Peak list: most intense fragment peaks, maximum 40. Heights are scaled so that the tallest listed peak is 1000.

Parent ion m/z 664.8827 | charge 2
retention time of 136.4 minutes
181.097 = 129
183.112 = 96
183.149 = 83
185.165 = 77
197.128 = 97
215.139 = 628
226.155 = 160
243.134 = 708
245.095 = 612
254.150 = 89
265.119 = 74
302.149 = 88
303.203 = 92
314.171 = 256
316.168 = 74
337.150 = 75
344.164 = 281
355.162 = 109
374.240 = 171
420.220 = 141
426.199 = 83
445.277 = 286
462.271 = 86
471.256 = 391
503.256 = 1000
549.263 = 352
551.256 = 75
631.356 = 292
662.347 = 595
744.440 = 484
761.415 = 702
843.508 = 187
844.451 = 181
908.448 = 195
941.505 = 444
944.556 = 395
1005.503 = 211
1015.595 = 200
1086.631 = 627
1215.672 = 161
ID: IEAATVLWAAGVK (99%)
Formula: C62H101N15O17; Precursor error: +0.6 ppm; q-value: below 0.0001; Protein: NADH:ubiquinone reductase (non-electrogenic) (ndh, Q8KFF8); Protein's organism: Chlorobaculum tepidum; Precursor neutral mass: 1327.751 Da; Residues whose order the peaks leave open: G11-K13
Labelled peaks: 215.139 -> a2 | 243.134 -> b2 | 303.203 -> y3 | 314.171 -> b3 | 374.240 -> y4 | 445.277 -> y5 | 631.356 -> y6 | 744.440 -> y7 | 843.508 -> y8 | 944.556 -> y9 | 1015.595 -> y10 | 1086.631 -> y11 | 1215.672 -> y12

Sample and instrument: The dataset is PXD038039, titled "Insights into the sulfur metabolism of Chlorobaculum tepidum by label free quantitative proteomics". Sample from Chlorobaculum tepidum TLS. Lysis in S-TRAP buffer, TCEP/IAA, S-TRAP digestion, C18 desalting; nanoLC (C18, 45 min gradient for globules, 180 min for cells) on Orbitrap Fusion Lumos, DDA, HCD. Conditions of this sample: material: whole cell lysate; time: 40 hours post incubation. Proteins were proteolysed with trypsin. Fragmentation = HCD.